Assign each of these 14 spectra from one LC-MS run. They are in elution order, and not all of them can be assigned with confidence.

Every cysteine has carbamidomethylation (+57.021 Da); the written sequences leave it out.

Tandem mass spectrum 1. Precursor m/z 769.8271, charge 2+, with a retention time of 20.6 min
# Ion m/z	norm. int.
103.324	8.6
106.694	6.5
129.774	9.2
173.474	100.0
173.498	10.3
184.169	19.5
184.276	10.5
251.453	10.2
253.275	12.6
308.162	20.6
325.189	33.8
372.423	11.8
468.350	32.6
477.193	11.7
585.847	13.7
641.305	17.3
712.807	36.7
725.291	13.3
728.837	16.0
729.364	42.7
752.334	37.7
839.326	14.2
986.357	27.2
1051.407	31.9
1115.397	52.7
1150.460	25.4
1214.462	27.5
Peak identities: y_7 at 839.326, y_8 at 986.357, y_9 at 1115.397, y_10 at 1214.462, y_12 2+ at 712.807, b_3 at 325.189, y_9-CH4SO at 1051.407, b_3-NH3 at 308.162
Suggested sequence: NPIVEM(ox)DGDEM(ox)TR, probability 0.90

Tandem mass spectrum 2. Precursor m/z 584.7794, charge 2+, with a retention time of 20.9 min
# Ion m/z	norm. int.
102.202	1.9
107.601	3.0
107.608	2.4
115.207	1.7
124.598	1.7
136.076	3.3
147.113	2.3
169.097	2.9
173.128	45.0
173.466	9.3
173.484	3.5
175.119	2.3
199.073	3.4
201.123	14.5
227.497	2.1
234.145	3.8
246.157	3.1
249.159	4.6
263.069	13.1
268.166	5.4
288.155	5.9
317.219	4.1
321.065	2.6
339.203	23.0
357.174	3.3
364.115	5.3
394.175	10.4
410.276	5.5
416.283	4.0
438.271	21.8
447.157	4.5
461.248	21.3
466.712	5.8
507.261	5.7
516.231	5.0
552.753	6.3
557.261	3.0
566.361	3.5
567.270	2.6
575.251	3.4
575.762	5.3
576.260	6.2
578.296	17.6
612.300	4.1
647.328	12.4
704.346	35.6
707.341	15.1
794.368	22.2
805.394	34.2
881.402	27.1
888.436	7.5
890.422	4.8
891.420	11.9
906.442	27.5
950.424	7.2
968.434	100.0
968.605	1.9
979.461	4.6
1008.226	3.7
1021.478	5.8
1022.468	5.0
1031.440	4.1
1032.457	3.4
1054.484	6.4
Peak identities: y_1 at 147.113, y_2 at 234.145, y_3 at 394.175, y_4 at 507.261, y_5 at 578.296, y_6 at 707.341, y_7 at 794.368, y_8 at 881.402, y_9 at 968.434, b_2 at 201.123, b_3 at 288.155, y_9-H2O at 950.424, b_4-H2O at 357.174, a_2 at 173.128, precursor-NH3 2+ at 576.260
Suggested sequence: SLSSSEALCSK, probability 0.99
Probably mixed in: M(ox)DTTGWSQAR/2 at m/z 584.76, with y_1 at 175.119, y_2 at 246.157, b_2 at 263.069, b_3 at 364.115, y_4 at 461.248, y_5 at 647.328, y_6 at 704.346, y_7 at 805.394, y_8 at 906.442

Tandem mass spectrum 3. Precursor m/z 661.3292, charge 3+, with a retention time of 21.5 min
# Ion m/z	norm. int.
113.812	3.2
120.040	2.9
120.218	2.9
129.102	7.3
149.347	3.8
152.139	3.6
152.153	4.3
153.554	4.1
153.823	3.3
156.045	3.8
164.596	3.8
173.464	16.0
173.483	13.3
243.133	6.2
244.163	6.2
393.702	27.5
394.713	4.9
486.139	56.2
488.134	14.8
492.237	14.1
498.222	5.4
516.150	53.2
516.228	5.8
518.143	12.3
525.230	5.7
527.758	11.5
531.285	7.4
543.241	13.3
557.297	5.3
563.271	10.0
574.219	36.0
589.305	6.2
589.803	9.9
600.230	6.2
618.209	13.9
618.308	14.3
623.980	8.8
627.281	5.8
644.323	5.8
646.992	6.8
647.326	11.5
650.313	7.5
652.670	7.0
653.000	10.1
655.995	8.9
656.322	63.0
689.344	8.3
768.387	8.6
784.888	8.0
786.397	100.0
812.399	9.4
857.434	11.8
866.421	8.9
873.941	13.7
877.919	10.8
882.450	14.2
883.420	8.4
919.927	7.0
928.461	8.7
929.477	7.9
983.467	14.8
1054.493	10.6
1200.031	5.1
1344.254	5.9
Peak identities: y_2 at 244.163, y_5 at 531.285, y_6 at 618.308, y_7 at 689.344, y_8 at 786.397, y_8 2+ at 393.702, y_9 at 857.434, y_10 at 928.461, b_2 at 243.133, b_5 at 557.297, b_9 at 983.467, b_9 2+ at 492.237, b_10 at 1054.493, b_10 2+ at 527.758, b_11 2+ at 563.271, b_13 2+ at 647.326, y_1-H2O at 129.102, y_8-H2O at 768.387, PEEAA internal at 498.222, PASSEA internal at 543.241
Suggested sequence: LEDAKPEEAAAAPASSEAPK, probability 0.99

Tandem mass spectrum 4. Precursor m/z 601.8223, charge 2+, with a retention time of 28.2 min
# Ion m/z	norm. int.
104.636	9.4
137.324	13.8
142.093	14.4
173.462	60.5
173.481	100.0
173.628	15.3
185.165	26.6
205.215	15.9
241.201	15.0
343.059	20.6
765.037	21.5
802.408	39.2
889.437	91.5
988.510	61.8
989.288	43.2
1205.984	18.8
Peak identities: y_7 at 802.408, y_8 at 889.437, y_9 at 988.510
Suggested sequence: LTVSGEVVNER, probability 0.90

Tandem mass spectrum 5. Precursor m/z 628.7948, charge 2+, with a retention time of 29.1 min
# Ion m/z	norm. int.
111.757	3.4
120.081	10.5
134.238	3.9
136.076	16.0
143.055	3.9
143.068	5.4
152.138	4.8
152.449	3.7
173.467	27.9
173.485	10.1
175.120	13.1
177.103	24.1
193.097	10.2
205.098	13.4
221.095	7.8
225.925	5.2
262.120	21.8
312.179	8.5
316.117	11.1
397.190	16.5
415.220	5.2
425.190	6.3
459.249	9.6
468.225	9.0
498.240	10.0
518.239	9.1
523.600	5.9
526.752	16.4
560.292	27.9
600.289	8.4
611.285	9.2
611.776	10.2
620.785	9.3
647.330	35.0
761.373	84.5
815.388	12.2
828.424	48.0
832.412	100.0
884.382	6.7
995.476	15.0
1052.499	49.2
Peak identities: y_1 at 175.120, y_2 at 312.179, y_3 at 459.249, y_4 at 560.292, y_5 at 647.330, y_6 at 761.373, y_7 at 832.412, y_8 at 995.476, y_8 2+ at 498.240, y_9 at 1052.499, y_9 2+ at 526.752, y_10 2+ at 600.289, b_2 at 205.098, b_3 at 262.120, y_7-NH3 at 815.388, y_9-NH3 2+ at 518.239, a_2 at 177.103, GY-CO internal at 193.097, GY internal at 221.095, Imm-F at 120.081, Imm-Y at 136.076
Suggested sequence: GFGYANSTFHR, probability 0.99

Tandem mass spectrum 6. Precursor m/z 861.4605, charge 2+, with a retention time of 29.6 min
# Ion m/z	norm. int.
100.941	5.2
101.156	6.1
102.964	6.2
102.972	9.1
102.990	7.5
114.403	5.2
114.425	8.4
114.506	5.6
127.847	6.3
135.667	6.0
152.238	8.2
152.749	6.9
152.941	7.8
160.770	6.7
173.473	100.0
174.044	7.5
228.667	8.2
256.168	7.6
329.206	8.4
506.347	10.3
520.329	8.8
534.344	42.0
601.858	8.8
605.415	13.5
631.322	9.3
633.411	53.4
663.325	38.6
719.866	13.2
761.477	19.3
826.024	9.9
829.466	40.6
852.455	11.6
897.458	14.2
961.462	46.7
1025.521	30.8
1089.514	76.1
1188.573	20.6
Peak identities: y_10 at 961.462, y_12 at 1089.514, y_13 at 1188.573, y_14 2+ at 663.325, y_15 2+ at 719.866, b_5 at 534.344, b_6 at 633.411, b_8 at 761.477, y_10-CH4SO at 897.458, y_12-CH4SO at 1025.521, y_14-CH4SO 2+ at 631.322, a_5 at 506.347, a_6 at 605.415, precursor-CH4SO 2+ at 829.466, precursor-H2O 2+ at 852.455
Suggested sequence: VAIIHVGAPAGGM(ox)NAATR, probability 0.90

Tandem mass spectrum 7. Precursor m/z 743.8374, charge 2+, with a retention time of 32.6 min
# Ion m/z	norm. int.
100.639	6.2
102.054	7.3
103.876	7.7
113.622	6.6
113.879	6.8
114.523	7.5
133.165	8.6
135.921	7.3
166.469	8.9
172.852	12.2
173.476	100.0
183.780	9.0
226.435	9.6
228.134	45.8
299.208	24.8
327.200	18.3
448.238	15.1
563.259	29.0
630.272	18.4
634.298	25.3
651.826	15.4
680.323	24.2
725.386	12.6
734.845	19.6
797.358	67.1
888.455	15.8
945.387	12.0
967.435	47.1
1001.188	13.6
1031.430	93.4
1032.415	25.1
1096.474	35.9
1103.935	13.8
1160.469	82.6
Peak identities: y_4 at 448.238, y_5 at 563.259, y_6 at 634.298, y_7 at 797.358, y_9 at 1031.430, y_10 at 1160.469, y_11 2+ at 630.272, b_3 at 228.134, b_4 at 327.200, y_9-CH4SO at 967.435, y_10-CH4SO at 1096.474, a_4 at 299.208, Imm-E at 102.054
Suggested sequence: VGAVESM(ox)YADMAAR, probability 0.99

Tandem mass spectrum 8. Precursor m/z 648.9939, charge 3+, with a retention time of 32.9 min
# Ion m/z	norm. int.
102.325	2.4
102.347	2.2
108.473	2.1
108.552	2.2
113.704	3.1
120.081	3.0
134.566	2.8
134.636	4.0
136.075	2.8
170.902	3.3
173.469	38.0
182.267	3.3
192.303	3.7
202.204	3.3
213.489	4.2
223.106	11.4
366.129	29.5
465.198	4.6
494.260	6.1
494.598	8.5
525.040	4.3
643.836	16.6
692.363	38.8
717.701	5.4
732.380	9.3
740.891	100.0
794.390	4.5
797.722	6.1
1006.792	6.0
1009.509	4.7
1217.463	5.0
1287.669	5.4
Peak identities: y_12 2+ at 643.836, y_13 2+ at 692.363, y_14 2+ at 740.891, b_3 at 366.129, b_4 at 465.198, y_14-NH3 2+ at 732.380, a_2 at 223.106, Imm-Y at 136.075
Suggested sequence: SYDVPPPNGESLKDTVAR, probability 0.60

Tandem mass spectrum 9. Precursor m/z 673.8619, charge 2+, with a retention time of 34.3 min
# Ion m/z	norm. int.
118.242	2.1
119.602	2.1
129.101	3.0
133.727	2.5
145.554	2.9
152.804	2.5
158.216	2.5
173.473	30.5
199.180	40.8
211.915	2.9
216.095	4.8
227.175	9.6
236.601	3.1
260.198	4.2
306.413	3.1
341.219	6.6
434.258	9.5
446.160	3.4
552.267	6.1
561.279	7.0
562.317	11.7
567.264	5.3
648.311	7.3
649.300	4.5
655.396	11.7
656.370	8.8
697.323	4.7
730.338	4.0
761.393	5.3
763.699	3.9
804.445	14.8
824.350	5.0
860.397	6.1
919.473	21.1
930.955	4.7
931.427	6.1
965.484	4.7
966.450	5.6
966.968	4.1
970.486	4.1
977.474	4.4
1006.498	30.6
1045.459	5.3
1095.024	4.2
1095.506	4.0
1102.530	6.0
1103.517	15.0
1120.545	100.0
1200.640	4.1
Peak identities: y_2 at 260.198, y_4 at 434.258, y_5 at 562.317, y_7 at 804.445, y_8 at 919.473, y_9 at 1006.498, y_10 at 1120.545, b_2 at 227.175, b_3 at 341.219, y_1-H2O at 129.101, y_10-H2O at 1102.530, y_10-NH3 at 1103.517, y_10-NH3 2+ at 552.267, a_2 at 199.180
Suggested sequence: LINSDEIQSSIK, probability 0.99

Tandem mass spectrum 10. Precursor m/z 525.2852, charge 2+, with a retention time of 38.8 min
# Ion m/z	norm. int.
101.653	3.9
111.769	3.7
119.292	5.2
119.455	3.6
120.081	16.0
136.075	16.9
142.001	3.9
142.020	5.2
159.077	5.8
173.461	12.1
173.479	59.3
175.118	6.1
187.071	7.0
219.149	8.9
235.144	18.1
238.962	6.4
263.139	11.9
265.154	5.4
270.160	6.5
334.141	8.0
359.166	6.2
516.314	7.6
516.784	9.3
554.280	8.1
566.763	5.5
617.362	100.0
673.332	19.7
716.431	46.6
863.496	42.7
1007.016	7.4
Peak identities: y_1 at 175.118, y_4 at 516.314, y_5 at 617.362, y_6 at 716.431, y_7 at 863.496, b_2 at 187.071, b_3 at 334.141, a_2 at 159.077, Imm-F at 120.081
Suggested sequence: GEFVTEVIR, probability 0.99

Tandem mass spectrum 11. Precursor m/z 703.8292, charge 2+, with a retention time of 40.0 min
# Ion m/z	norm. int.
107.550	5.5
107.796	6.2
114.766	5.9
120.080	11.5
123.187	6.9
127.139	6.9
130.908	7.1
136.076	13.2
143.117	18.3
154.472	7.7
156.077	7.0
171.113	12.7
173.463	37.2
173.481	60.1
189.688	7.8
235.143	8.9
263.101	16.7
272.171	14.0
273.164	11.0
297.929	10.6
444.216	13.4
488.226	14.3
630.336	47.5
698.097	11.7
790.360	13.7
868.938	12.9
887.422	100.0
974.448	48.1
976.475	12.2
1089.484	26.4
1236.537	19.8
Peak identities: y_2 at 272.171, y_5 at 630.336, y_6 at 790.360, y_7 at 887.422, y_7 2+ at 444.216, y_8 at 974.448, y_9 at 1089.484, y_10 at 1236.537, b_2 at 171.113, a_2 at 143.117, FD internal at 263.101, Imm-F at 120.080
Suggested sequence: AVFDSPCPNFPR, probability 0.99

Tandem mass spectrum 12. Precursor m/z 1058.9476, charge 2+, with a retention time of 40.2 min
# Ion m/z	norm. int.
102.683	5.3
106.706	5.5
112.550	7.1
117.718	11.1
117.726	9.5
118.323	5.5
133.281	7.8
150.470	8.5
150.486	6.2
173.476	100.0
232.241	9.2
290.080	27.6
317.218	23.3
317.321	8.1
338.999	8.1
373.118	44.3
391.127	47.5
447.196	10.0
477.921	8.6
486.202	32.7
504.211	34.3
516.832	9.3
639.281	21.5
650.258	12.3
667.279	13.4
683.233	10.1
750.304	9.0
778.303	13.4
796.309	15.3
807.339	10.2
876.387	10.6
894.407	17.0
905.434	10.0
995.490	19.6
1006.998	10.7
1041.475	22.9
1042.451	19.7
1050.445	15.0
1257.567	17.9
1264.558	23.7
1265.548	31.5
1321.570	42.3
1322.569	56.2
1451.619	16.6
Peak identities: y_3 at 317.218, y_8 at 905.434, y_11 at 1264.558, y_12 at 1321.570, y_14 2+ at 807.339, b_2 at 290.080, b_3 at 391.127, b_4 at 504.211, b_5 at 667.279, b_6 at 796.309, y_12-CH4SO at 1257.567, b_3-H2O at 373.118, b_4-H2O at 486.202, b_6-H2O at 778.303, a_5 at 639.281, precursor-NH3 2+ at 1050.445, y_12 M+1 at 1322.569
Suggested sequence: CETLYEGPM(ox)DDECAIGIK, probability 0.90

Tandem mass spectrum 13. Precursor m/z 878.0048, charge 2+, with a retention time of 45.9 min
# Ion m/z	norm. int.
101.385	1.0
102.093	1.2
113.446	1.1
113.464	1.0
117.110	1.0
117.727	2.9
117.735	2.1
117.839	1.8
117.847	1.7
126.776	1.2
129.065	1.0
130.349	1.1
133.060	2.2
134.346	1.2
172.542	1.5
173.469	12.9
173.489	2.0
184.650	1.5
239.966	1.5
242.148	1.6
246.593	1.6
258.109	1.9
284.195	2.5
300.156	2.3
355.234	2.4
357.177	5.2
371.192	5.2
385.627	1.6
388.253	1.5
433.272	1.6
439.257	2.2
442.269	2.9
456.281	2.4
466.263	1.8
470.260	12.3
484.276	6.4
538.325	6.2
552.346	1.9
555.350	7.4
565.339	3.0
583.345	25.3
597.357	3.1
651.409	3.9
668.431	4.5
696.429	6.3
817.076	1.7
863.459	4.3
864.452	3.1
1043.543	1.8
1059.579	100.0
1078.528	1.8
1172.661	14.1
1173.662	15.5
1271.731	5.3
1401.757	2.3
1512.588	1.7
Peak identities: y_8 at 863.459, y_10 at 1059.579, y_11 at 1172.661, y_12 at 1271.731, b_3 at 284.195, b_4 at 355.234, b_5 at 484.276, b_6 at 583.345, b_7 at 696.429, b_5-H2O at 466.263, b_6-H2O at 565.339, a_5 at 456.281, a_6 at 555.350, a_7 at 668.431, GA internal at 129.065, LGA internal at 242.148, GAE internal at 258.109, AEV internal at 300.156, GAEV internal at 357.177, LGAE internal at 371.192, EVIP internal at 439.257, y_11 M+1 at 1173.662
Suggested sequence: LLGAEVIPVTSGTQTLR, probability 0.90

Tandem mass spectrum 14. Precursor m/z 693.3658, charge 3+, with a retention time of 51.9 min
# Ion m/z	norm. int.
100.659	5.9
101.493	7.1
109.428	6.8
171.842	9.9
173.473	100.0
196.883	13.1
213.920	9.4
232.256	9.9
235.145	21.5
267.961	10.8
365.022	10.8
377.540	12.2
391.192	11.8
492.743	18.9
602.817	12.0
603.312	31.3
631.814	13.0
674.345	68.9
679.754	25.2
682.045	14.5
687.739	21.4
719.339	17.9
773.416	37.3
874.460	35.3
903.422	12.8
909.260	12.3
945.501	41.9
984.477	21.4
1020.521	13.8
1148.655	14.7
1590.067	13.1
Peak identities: y_6 at 603.312, y_7 at 674.345, y_8 at 773.416, y_9 at 874.460, y_10 at 945.501, b_3 at 391.192, b_6 at 719.339, a_2 at 235.145
Suggested sequence: YVQEQAVTTIATVADAAAQK, probability 0.90

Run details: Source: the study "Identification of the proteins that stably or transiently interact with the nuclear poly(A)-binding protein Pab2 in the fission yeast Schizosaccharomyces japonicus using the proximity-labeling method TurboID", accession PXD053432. Source species: Schizosaccharomyces japonicus. Cells lysed in RIPA buffer; biotinylated proteins captured on streptavidin beads, trypsin-digested, desalted on SOLAµ plates; label-free nanoLC-MS/MS (Easy-nLC 1200, 60-min C18 gradient) on Orbitrap Fusion; MaxQuant search. The sample: material: vegetative cells; genotype: parental strain (untagged); treatment: no bait (parental control); extract: streptavidin enrichment of biotinylated proteins. Digestion: trypsin. Fragmentation was carried out by HCD, with Orbitrap Fusion as the instrument.